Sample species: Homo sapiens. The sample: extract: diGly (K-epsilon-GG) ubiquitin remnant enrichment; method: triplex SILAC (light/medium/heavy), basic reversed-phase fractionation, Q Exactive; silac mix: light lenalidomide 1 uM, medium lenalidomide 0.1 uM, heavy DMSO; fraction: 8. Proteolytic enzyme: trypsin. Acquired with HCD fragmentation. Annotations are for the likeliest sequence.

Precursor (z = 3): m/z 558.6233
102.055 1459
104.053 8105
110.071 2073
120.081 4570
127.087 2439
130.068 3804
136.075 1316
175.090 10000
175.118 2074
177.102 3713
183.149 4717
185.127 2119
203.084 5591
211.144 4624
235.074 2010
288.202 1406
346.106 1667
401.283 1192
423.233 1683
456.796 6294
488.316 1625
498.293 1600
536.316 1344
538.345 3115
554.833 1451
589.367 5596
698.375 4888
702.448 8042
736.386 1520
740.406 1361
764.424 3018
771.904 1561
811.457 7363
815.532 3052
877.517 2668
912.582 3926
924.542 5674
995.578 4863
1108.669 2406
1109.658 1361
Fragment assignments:
a2: 175.090
immonium M: 104.053
y6: 811.457
y7: 924.542
b2: 203.084
y5: 698.375
y8: 995.578
y4: 538.345
y9: 1108.669
internal LA: 185.127
y1: 175.118
immonium H: 110.071
internal SM[Oxidation]: 235.074
y8++: 498.293
y13++: 771.904
y12++: 736.386
immonium E: 102.055
y9++: 554.833
y2: 288.202
y3: 401.283
Rank 1: MAESM[Oxidation]LAILC[Carbamidomethyl]HILR
Probability correct: 99%
Mods: oxidation on M5 and carbamidomethylation on C10
Mass error: +1.1 ppm
Matched intensity: 51%
Cleavages seen: 11 of 13
Source protein: E3 ubiquitin-protein ligase HUWE1 (HUWE1, Q7Z6Z7)
Taxon: Homo sapiens